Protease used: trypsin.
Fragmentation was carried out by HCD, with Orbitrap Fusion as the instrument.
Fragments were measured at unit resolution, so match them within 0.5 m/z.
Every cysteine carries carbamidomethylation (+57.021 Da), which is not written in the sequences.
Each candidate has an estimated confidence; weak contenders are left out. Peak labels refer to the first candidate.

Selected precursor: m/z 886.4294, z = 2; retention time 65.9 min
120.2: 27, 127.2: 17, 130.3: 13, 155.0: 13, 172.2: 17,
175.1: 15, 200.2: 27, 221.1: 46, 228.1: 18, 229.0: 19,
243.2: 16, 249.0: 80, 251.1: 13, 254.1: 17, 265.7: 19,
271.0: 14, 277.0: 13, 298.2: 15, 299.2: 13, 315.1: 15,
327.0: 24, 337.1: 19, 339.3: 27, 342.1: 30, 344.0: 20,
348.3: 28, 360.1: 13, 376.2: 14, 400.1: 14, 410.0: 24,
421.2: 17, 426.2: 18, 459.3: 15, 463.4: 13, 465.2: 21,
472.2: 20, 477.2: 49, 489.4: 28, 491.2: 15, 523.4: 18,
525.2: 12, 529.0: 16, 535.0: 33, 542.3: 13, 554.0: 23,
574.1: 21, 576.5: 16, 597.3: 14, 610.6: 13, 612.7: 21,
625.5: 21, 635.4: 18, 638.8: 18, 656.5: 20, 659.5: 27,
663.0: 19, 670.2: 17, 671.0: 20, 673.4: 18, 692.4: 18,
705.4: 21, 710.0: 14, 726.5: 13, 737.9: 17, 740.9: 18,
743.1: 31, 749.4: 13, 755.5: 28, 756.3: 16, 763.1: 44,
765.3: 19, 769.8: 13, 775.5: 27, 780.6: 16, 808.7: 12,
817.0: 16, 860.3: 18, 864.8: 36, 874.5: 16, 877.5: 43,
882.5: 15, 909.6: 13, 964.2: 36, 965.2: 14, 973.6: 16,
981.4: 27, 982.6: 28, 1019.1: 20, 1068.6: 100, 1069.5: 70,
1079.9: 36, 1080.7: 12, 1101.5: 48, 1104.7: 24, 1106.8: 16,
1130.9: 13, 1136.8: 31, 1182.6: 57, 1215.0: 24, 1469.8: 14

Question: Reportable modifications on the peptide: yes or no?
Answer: No modification to report.

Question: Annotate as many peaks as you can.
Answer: y1 175.1, y5 597.3, y7 755.5, y10 1068.6, y10²⁺ 535.0, y11 1182.6, b2 249.0, b3 348.3, b4 477.2, b4-H2O 459.3, a2 221.1, prec-H2O²⁺ 877.5, immonium F 120.2, y7 isotope 756.3, y10 isotope 1069.5

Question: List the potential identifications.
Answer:
1. TFVELNPTDASTSSFR: 99%

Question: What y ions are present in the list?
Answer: y1, y5, y7, y10 and y11.

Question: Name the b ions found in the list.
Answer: b2, b3 and b4.

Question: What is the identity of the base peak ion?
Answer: The signal at m/z 1068.6 corresponds to y10, namely the last 10 residues (PTDASTSSFR), charge 1+.